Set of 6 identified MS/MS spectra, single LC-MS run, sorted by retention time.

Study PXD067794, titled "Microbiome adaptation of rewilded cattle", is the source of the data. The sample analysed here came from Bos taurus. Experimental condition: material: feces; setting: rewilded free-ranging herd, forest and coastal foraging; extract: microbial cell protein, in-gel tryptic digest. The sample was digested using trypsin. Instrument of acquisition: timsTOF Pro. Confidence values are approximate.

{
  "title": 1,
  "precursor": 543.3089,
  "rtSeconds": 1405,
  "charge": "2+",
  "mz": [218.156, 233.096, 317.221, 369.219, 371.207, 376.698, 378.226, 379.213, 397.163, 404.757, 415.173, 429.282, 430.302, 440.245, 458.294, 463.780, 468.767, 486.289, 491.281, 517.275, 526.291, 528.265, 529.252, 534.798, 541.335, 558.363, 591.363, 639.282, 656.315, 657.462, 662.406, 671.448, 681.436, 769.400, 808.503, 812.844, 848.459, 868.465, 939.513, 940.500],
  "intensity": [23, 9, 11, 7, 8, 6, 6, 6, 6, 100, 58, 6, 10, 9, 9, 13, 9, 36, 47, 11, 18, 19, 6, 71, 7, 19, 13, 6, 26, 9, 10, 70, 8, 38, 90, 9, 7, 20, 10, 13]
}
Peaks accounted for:
- 317.221: y3
- 379.213: int. HLQ
- 397.163: b3-H2O
- 404.757: y7(2+)
- 415.173: b3
- 430.302: y4
- 486.289: y8(2+)
- 528.265: b4
- 534.798: prec-NH3(2+)
- 541.335: y5-NH3
- 558.363: y5
- 639.282: b5-NH3
- 656.315: b5
- 671.448: y6
- 769.400: b6
- 808.503: y7
- 868.465: b7
- 939.513: b8
Best hit: NYHLQIVAK (0.99)

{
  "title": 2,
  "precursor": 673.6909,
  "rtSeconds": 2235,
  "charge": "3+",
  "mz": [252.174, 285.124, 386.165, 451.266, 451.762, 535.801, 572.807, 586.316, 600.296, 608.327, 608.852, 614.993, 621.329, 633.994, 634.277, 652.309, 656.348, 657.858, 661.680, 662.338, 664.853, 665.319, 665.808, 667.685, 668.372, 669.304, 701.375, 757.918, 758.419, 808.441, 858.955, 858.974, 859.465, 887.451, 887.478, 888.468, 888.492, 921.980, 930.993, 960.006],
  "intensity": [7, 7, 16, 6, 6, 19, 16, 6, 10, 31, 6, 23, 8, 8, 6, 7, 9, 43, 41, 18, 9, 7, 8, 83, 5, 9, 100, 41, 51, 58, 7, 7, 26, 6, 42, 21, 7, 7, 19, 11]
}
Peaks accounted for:
- 386.165: b5-H2O
- 451.266: y7(2+)
- 572.807: y10(2+)
- 600.296: b7-H2O
- 608.327: y11(2+)
- 657.858: y12(2+)
- 667.685: prec-H2O(3+)
- 701.375: y13(2+)
- 757.918: y14(2+)
- 758.419: y14(2+) M+1
- 808.441: y15(2+)
- 858.974: y16(2+)
- 887.478: y17(2+)
- 921.980: y18-H2O(2+)
- 930.993: y18(2+)
Best hit: TGSGTTLSVAGADVQTLRER (0.99)

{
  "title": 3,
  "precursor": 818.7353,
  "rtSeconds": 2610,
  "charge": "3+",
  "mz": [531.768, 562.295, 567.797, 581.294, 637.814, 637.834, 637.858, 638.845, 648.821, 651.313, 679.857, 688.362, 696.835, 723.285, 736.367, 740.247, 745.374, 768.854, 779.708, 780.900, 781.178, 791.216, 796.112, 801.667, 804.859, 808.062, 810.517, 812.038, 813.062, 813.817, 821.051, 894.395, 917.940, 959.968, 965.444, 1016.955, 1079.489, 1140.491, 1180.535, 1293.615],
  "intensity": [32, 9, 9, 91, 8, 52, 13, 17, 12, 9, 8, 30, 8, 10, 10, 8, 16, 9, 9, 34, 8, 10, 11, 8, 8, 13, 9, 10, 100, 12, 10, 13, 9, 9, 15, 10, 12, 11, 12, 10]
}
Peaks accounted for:
- 531.768: b9(2+)
- 581.294: b10(2+)
- 637.834: b11(2+)
- 651.313: y5
- 679.857: b12-NH3(2+)
- 688.362: b12(2+)
- 696.835: y12(2+)
- 736.367: b13-H2O(2+)
- 745.374: b13(2+)
- 780.900: b14(2+)
- 813.062: prec-NH3(3+)
- 894.395: y7
- 965.444: y8
- 1079.489: y9
- 1180.535: y10
- 1293.615: y11
Best hit: [-17.0265]-QGQPIRFDHVITNANENYQAR (0.90)

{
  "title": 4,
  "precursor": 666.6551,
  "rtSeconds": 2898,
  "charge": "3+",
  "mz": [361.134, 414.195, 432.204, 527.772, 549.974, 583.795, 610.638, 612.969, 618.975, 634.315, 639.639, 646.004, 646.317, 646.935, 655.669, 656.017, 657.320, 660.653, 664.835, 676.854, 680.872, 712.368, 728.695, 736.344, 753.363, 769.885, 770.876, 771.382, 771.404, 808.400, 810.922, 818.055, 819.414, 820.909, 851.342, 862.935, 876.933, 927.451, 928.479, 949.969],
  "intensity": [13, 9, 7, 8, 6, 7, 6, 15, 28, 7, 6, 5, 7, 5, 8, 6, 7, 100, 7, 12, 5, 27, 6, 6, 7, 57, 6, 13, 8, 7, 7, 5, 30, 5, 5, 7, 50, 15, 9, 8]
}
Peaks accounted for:
- 361.134: b4
- 527.772: y8(2+)
- 660.653: prec-H2O(3+)
- 676.854: y11(2+)
- 712.368: y12(2+)
- 769.885: y13(2+)
- 819.414: y14(2+)
- 876.933: y15(2+)
- 927.451: y16(2+)
Best hit: SGTDVDAANLRETFM[+15.9949]NLK (0.90)

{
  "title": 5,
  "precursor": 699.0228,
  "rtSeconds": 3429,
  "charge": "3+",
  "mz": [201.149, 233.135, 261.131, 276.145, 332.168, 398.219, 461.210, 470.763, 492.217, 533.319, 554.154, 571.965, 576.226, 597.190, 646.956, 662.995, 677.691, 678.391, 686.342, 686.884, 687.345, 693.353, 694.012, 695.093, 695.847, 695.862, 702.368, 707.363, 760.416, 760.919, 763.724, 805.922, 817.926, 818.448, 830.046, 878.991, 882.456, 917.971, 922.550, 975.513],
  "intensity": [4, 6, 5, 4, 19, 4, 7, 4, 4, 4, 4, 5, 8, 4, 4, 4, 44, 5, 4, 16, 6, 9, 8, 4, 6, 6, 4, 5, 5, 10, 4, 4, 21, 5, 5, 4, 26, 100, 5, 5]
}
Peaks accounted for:
- 233.135: a2
- 261.131: b2
- 332.168: b3
- 461.210: b4
- 576.226: b5
- 677.691: prec-CH4SO(3+)
- 686.342: b13-NH3(2+)
- 686.884: y13(2+)
- 693.353: prec-NH3(3+)
- 707.363: y6
- 760.416: y14(2+)
- 817.926: y15(2+)
- 882.456: y16(2+)
- 917.971: y17(2+)
Best hit: M[+15.9949]IAEDFPGIGNKVDAVFQK (0.90)

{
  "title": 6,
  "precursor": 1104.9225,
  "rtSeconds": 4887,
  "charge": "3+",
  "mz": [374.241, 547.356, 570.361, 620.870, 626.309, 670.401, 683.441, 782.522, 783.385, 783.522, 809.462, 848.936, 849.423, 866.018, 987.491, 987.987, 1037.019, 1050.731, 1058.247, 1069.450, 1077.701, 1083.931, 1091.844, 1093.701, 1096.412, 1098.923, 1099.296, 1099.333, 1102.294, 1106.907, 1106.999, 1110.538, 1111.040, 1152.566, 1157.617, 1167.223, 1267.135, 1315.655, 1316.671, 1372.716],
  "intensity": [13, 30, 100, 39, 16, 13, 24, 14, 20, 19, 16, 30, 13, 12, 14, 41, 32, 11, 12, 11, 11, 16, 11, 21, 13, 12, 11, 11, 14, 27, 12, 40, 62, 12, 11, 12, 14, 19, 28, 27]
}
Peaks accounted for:
- 374.241: y3
- 547.356: y10(2+)
- 570.361: y5
- 620.870: y11(2+)
- 626.309: b12-H2O(2+)
- 670.401: y12(2+)
- 683.441: y6
- 782.522: y7
- 783.385: b15-H2O(2+)
- 848.936: b16(2+)
- 987.491: b18(2+)
- 1037.019: b19(2+)
- 1093.701: y10
- 1098.923: prec-H2O(3+)
- 1110.538: b20(2+)
- 1111.040: b20(2+) M+1
- 1315.655: b24(2+)
Best hit: HSDIGPFSVESLQSVINYVM[+15.9949]PTIVLPVINK (0.90)